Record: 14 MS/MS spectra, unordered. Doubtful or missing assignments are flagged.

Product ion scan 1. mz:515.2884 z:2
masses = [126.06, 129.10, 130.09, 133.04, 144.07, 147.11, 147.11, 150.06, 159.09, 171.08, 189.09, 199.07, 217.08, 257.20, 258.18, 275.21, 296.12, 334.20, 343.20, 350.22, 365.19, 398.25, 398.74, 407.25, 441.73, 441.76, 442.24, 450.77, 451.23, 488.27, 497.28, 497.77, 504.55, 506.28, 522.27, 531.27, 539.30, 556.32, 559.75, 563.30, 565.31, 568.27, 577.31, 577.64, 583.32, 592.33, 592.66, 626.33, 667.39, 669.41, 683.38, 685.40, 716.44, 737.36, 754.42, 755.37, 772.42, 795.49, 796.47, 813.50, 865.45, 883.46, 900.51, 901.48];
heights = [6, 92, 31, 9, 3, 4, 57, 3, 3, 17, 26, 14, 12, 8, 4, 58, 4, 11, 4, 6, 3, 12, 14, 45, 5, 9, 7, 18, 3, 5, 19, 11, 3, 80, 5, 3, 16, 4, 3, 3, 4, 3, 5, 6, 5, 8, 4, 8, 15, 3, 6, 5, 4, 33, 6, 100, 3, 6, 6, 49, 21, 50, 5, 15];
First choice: ESPLRGDKK
Reliability: high, 99%
Fragment annotation:
b7 755.37
y1-H2O 129.10
parent-H2O(2+) 506.28
y2 275.21
y1 147.11
b8 883.46
y7 813.50
y7(2+) 407.25
b7-H2O 737.36
y1-NH3 130.09
a2 189.09
b8-H2O 865.45
y8(2+) 450.77
internal-PLRGD 539.30
internal-PLRGDK 667.39
y7-NH3(2+) 398.74
b2-H2O 199.07
b2 217.08
y7-H2O(2+) 398.25
y8-H2O(2+) 441.76
y2-H2O 257.20
b8(2+) 442.24
y7-H2O 795.49
y7-NH3 796.47
b5 583.32
b5-H2O 565.31
y2-NH3 258.18
b3-H2O 296.12
y6 716.44

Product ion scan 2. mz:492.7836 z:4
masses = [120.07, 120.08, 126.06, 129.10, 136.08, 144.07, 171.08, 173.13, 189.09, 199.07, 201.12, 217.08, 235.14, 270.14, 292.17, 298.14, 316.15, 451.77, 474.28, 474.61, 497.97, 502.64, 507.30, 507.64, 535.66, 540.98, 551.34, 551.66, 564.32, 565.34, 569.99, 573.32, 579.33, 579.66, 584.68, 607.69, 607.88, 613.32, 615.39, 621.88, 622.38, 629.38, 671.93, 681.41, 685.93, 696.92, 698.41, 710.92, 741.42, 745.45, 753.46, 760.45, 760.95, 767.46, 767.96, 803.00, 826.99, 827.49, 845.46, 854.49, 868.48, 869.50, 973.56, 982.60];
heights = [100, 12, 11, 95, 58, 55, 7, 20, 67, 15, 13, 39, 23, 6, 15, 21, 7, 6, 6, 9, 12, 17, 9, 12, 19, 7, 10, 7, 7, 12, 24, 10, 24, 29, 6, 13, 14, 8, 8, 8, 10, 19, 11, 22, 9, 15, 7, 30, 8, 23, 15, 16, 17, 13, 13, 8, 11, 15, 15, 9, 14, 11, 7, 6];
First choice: DTVYKFLKKGHRVYIT
Reliability: high, 99%
Fragment annotation:
y1 120.07
a2 189.09
immonium Y 136.08
b2 217.08
b14(3+)+i 579.66
b14(3+) 579.33
y12(2+) 745.45
y11(2+) 681.41
b3-H2O 298.14
internal-TV-CO 173.13
y13(2+)+i 827.49
internal-YK 292.17
b2-H2O 199.07
y7 845.46
y10(2+) 607.88
b14(2+) 868.48
internal-TV 201.12
immonium F 120.08
y13(2+) 826.99
y9(2+) 551.34
b3 316.15
y8 973.56
y13(3+) 551.66
y14(3+) 584.68

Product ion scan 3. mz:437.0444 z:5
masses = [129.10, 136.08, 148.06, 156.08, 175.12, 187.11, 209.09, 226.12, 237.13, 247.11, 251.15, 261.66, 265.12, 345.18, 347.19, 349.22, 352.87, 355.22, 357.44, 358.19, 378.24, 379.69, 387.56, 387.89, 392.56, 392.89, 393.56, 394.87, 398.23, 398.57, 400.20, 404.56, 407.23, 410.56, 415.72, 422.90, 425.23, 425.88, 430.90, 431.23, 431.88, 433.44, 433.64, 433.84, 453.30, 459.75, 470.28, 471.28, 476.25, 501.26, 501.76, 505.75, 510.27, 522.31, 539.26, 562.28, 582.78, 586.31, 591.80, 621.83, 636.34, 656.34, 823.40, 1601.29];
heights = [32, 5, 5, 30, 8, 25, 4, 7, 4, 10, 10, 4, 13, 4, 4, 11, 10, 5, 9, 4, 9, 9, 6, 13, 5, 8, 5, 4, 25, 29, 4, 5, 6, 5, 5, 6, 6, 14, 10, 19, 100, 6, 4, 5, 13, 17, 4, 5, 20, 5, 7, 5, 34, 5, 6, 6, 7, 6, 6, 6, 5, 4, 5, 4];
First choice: DKKKLAAPSAN[+0.9840]DKGKSKEKH
Reliability: fairly high, 85%
Fragment annotation:
y1 156.08
y13(3+) 476.25
y9(3+) 352.87
b7(2+) 378.24
b2-H2O 226.12
y7(2+) 407.23
y10(2+) 586.31
y11(2+) 621.83
parent-H2O(5+) 433.44
y8(2+) 471.28
parent-NH3(5+)+i 433.84
y12-H2O(2+) 656.34
internal-SKE 345.18
b9(2+) 470.28
parent-NH3(5+) 433.64

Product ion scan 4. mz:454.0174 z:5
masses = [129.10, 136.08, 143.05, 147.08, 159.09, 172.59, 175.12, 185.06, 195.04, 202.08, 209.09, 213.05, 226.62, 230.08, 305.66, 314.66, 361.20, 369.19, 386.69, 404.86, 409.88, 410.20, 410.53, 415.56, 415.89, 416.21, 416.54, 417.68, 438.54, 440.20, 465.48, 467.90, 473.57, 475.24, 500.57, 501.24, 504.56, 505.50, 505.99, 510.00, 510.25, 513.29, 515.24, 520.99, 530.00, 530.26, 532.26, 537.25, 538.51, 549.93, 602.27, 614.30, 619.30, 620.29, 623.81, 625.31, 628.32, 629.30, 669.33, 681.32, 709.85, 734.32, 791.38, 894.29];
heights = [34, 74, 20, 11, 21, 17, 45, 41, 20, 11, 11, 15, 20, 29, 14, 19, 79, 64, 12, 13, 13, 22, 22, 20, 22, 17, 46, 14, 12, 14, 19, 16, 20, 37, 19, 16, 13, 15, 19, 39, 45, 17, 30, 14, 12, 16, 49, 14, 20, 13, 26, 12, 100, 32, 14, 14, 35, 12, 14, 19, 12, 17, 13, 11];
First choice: DNYNRNKDNRNKN[+0.9840]SGNWR
Reliability: fairly high, 90%
Fragment annotation:
y5 619.30
y2 361.20
immonium Y 136.08
y4 532.26
y1 175.12
y3 475.24
y4-NH3 515.24
b2 230.08
y5-NH3 602.27
immonium W 159.09
y11(2+) 681.32
y6 734.32
internal-NRNK 513.29
y10(3+) 416.21
y2-NH3(2+) 172.59
b2-NH3 213.05
y15(3+) 625.31
y10(2+) 623.81
b13(3+) 549.93
a2 202.08

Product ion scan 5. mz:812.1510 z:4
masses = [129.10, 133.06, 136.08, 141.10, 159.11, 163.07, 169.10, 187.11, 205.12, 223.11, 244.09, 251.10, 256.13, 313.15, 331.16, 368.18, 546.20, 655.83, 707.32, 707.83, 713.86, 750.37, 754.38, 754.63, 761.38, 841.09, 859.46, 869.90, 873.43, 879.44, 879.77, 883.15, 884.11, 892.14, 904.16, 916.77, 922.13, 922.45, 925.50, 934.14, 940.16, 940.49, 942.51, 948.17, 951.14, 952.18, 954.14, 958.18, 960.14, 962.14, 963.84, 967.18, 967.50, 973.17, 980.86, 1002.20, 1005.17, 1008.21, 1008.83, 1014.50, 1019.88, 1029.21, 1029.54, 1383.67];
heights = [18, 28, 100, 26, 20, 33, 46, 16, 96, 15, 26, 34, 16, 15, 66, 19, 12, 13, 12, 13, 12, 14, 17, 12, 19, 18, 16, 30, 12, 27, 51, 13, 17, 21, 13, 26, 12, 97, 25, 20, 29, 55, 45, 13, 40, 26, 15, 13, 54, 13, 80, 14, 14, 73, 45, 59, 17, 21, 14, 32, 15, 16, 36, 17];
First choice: DGC[+57.0215]NVKYRPEHGPLDAWRKIQN[+0.9840]EIYSV
Reliability: low, 45%
Also possible: DGC[+57.0215]NVKYRPEHGPLDAWR[+0.9840]KIQNEIYSV [very low, 25%]; DGC[+57.0215]NVKYRPEHGPLDAWRKIQNEIYSV isolated at M+1 [very low, 10%]; DGC[+57.0215]NVKYRPEHGPLDAWRKIQ[+0.9840]NEIYSV [very low, 10%]
Fragment annotation, assuming the first:
immonium Y 136.08
b23(3+) 922.45
y2 205.12
b24(3+) 960.14
b22(3+)+i 879.77
b25(3+) 1014.50
b15(2+) 869.90
b22(3+) 879.44
y3 368.18
b21(3+) 841.09
y14-H2O(2+) 859.46
y2-H2O 187.11
b12(2+)+i 707.83
b5 546.20
b12(2+) 707.32

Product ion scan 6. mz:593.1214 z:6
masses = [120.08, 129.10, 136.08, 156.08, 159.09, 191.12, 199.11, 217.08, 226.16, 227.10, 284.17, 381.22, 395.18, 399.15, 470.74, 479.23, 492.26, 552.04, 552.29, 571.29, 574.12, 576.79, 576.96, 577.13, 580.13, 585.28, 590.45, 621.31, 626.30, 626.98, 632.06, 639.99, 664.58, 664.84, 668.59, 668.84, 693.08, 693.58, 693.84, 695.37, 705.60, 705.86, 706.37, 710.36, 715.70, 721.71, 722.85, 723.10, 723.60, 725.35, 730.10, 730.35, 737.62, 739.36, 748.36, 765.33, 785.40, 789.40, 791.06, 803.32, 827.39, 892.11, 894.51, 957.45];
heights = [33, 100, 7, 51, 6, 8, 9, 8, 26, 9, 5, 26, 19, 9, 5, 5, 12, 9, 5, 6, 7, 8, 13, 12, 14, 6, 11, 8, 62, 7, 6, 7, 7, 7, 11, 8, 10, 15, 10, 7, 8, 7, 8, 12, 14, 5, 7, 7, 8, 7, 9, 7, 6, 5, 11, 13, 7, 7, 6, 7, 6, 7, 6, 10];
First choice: DEWRPAERQT[+79.9663]PTKPKDNLKPEGDFEQPKH
Reliability: medium, 75%
Fragment annotation:
b10-H3PO4(2+) 626.30
y1 156.08
immonium F 120.08
internal-KP 226.16
y3 381.22
y10(3+) 395.18
b12-H2O(2+) 765.33
parent-H3PO4(6+)+i 576.96
parent-H3PO4(6+)+2i 577.13
y4-NH3 492.26
b18(3+) 748.36
y8 957.45
internal-PE 227.10
internal-PT 199.11
internal-PEGD 399.15
y3(2+) 191.12
a2 217.08
parent-H3PO4(6+) 576.79
y16(3+) 626.98
y6 785.40
b13-H3PO4(2+) 789.40
b12-H3PO4(2+) 725.35
b19(3+) 791.06
immonium W 159.09
y8(2+) 479.23
y2 284.17

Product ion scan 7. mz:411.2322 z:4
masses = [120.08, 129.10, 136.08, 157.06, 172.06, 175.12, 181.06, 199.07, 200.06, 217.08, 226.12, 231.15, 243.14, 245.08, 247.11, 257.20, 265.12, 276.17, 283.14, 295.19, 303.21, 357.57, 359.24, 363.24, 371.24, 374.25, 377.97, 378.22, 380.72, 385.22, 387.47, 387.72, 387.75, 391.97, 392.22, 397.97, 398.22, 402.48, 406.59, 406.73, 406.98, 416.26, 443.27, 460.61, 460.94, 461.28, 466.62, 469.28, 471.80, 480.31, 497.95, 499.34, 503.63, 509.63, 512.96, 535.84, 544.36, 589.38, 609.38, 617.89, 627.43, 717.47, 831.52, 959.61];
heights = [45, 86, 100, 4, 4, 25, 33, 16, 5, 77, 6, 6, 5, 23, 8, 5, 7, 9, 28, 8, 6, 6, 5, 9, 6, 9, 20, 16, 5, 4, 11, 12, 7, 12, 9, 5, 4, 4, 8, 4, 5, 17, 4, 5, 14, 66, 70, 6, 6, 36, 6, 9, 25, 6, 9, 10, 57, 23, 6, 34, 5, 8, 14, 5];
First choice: DEYFKKNKKSAKR
Reliability: high, 99%
Fragment annotation:
immonium Y 136.08
a2 217.08
y11(3+) 466.62
y4 461.28
y9(2+) 544.36
immonium F 120.08
y8(2+) 480.31
y10(2+) 617.89
y1 175.12
y5 589.38
b2 245.08
y7(2+) 416.26
y7 831.52
y9-NH3(2+) 535.84
y9(3+) 363.24
internal-KKNK 499.34
internal-FK 276.17
y3 374.25
y5(2+) 295.19
y6 717.47
y8-NH3(2+) 471.80
y12(3+) 509.63
internal-KKN 371.24
y2 303.21
y4(2+) 231.15
y10-NH3(2+) 609.38
parent-NH3(4+) 406.98
internal-KN 243.14
y6(2+) 359.24
internal-KK 257.20
y8 959.61
parent-H2O(4+) 406.73
y4-H2O 443.27

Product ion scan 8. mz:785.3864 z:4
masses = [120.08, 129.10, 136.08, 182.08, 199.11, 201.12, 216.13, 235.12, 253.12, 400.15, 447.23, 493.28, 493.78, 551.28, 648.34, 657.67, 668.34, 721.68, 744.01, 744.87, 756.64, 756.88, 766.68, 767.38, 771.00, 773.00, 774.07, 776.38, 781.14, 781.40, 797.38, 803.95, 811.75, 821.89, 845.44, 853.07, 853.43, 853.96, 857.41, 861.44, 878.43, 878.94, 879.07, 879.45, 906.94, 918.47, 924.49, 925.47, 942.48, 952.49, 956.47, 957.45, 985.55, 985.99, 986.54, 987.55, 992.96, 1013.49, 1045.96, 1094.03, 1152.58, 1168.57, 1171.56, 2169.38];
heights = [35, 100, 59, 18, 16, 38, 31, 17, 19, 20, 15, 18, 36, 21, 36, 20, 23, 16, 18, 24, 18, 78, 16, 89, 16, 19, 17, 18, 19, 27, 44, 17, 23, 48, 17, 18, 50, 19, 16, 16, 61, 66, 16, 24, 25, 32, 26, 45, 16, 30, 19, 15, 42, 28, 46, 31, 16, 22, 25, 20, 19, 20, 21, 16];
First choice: DLRGTYFVSESKISNDSNSLKETARGTY
Reliability: fairly high, 90%
Fragment annotation:
y16(2+) 878.43
immonium Y 136.08
b7 853.43
y15(2+) 821.89
y8 925.47
y7 797.38
a2 201.12
immonium F 120.08
b8 952.49
y18(2+) 985.99
b21(3+) 781.40
a8 924.49
b16(2+) 906.94
y6 668.34
y18(3+) 657.67
b10 1168.57
y20(2+) 1094.03
parent-NH3(4+) 781.14
y1 182.08
y27(4+) 756.64
y17(2+) 942.48

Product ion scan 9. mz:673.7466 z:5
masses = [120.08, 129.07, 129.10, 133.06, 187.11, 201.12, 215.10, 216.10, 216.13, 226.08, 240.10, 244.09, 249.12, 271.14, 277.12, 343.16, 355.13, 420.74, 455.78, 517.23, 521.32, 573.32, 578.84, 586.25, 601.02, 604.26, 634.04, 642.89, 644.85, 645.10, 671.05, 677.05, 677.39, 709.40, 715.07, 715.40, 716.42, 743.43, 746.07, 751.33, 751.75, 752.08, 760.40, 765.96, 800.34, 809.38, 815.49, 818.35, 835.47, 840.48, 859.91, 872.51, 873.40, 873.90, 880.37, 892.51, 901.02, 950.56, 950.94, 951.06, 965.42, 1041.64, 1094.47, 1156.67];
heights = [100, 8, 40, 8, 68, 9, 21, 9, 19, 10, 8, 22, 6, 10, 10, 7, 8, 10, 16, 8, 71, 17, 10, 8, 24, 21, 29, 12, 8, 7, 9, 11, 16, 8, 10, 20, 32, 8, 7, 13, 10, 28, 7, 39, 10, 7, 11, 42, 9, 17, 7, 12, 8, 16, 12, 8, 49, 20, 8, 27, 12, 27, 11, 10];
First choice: DVSKN[+0.9840]GSEFEQNEVGNVVFKDPIAREKSKL
Reliability: fairly high, 90%
Fragment annotation:
immonium F 120.08
y9(2+) 521.32
a2 187.11
y16(2+) 901.02
b8 818.35
y13(2+) 765.96
y12(2+) 716.42
y17(3+) 634.04
y9 1041.64
y17(2+)+i 951.06
y16(3+) 601.02
internal-NE 244.09
b2 215.10
y17(2+) 950.56
y19(3+)+i 715.40
internal-SK 216.13
y18(3+)+i 677.39
b9 965.42
y15(2+) 872.51
y11(2+) 642.89
y18(3+) 677.05
b10 1094.47
y14(2+) 815.49
y19(3+) 715.07
y10 1156.67
y10(2+) 578.84
b8-H2O 800.34
internal-EF 277.12
internal-NE-H2O 226.08
internal-VGN 271.14
internal-NE-CO 216.10
y16-NH3(2+) 892.51
internal-NEV 343.16
internal-EF-CO 249.12

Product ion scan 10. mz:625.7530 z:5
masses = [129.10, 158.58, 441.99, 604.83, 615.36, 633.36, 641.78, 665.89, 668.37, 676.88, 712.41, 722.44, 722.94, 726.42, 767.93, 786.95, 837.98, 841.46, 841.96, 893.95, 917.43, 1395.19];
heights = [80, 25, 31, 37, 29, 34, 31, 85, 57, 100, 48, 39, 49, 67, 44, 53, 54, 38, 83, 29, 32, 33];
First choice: EAQRAQQRALLSVTELTVDRETLQKKL
Reliability: fairly high, 90%
Fragment annotation:
b12(2+) 676.88
y11(2+) 665.89
b13(2+) 726.42
b12-NH3(2+) 668.37
y13(2+) 786.95
y12(2+)+i 722.94
b14-H2O(2+) 767.93
y12(2+) 722.44
b15(2+) 841.46
b11(2+) 633.36
y10(2+) 615.36

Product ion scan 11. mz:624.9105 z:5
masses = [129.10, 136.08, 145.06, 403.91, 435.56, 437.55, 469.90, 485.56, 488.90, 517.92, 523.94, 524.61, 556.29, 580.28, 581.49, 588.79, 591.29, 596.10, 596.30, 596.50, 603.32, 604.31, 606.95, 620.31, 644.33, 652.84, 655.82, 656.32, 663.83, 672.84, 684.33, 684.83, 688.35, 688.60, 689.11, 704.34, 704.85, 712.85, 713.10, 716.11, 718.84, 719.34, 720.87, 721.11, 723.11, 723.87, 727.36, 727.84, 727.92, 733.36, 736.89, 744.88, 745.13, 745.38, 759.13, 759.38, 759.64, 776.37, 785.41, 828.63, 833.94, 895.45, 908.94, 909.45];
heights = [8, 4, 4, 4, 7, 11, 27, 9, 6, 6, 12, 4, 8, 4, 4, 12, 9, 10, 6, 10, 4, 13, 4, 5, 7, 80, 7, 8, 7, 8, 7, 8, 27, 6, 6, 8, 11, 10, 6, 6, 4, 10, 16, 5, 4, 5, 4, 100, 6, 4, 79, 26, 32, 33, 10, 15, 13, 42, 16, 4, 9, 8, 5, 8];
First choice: SGPESGSWRRGPAEPPPAPTERSSAWRSK
Reliability: fairly high, 90%
Fragment annotation:
b14(2+) 727.84
y11(2+) 652.84
y13(2+) 736.89
b15(2+) 776.37
y12(2+) 688.35
y14(2+) 785.41
y10(2+) 604.31
y14(3+) 523.94
y27(5+) 596.10
y27(5+)+2i 596.50
y15(2+) 833.94
b14(3+) 485.56
b18(2+)+i 909.45
y1-H2O 129.10
y15(3+) 556.29
y11(3+) 435.56
y11-NH3(2+) 644.33
y27(5+)+i 596.30
b15(3+) 517.92
b18(2+) 908.94
b2 145.06
b14-H2O(2+) 718.84

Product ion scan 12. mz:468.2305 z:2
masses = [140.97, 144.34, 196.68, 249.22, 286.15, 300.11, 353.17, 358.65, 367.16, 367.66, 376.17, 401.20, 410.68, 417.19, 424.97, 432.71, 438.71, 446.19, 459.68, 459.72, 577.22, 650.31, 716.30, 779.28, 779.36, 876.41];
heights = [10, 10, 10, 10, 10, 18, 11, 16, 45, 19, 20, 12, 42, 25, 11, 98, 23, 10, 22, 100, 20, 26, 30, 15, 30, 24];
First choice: REMC[+57.0215]RLA
Reliability: high, 99%
Fragment annotation:
parent-NH3(2+) 459.72
b5(2+) 367.16
y6 779.36
b5-NH3 716.30
y5 650.31
b3 417.19
b4 577.22
b5-NH3(2+) 358.65
b2 286.15

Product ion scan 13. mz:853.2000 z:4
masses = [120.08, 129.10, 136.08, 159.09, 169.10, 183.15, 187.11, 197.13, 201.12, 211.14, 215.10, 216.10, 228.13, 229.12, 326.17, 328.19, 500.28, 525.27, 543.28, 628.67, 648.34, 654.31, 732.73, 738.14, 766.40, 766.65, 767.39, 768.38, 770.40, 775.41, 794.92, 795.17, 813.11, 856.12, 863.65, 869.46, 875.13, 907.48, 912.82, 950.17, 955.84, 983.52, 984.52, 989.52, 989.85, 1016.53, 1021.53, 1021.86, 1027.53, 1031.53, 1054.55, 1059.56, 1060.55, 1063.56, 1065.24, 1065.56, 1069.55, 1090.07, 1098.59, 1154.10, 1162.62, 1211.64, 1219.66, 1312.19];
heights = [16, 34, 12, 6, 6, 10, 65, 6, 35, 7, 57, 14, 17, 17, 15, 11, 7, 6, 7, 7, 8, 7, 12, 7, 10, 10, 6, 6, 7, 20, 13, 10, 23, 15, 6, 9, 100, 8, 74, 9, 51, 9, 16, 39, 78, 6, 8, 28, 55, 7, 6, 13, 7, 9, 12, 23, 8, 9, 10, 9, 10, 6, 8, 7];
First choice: DVLNTELGELQAQLSELQAAREQAARQRAAAG isolated at M+2
Reliability: fairly high, 90%
Fragment annotation:
y25(3+) 875.13
y28(3+)+i 989.85
y26(3+) 912.82
a2 187.11
b2 215.10
y29(3+) 1027.53
y27(3+) 955.84
y28(3+) 989.52
internal-LS 201.12
y23(3+) 813.11
y22(3+) 775.41
internal-LN 228.13
y24(3+) 856.12
internal-NT 216.10
y21(3+) 732.73
y30(3+) 1065.24
b3 328.19
y21(2+) 1098.59
y22(2+) 1162.62
y22-NH3(2+) 1154.10
y21-NH3(2+) 1090.07
y25(2+) 1312.19
y10(2+) 500.28
y18(3+) 628.67
b6-H2O 654.31
b5 543.28
b7-NH3 768.38
y20-NH3(2+) 1054.55
b5-H2O 525.27
b7-H2O 767.39

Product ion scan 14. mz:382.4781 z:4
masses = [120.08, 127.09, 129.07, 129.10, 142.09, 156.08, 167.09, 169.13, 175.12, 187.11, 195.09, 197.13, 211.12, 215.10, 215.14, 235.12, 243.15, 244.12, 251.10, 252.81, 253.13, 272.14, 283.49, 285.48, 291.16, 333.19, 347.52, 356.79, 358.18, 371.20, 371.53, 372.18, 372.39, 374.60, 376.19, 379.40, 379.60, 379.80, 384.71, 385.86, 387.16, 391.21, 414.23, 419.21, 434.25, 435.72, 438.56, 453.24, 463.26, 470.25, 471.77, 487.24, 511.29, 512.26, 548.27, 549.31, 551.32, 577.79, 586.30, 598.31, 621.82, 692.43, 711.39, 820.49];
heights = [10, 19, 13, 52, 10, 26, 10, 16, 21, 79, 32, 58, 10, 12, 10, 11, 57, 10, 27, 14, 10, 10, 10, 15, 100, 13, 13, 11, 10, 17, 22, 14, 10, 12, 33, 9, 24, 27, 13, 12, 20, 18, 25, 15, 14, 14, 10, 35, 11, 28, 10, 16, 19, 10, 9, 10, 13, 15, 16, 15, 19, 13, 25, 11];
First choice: DVKAPPVQTTKSKK
Reliability: fairly high, 85%
Fragment annotation:
a2 187.11
y1-H2O 129.10
b4 414.23
b5 511.29
y6 692.43
b2 215.10
y7 820.49

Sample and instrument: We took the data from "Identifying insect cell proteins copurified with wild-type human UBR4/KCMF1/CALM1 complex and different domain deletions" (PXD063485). Species sampled: Trichoplusia ni. Experimental condition: strain: High Five cells; material: purified recombinant human UBR4/KCMF1/CALM1 complex with copurified insect proteins; extract: HisTrap affinity and size-exclusion purification. The peptides come from proteins digested with Asp-N. Peptides were fragmented with HCD and the spectra were recorded on Orbitrap Exploris 480.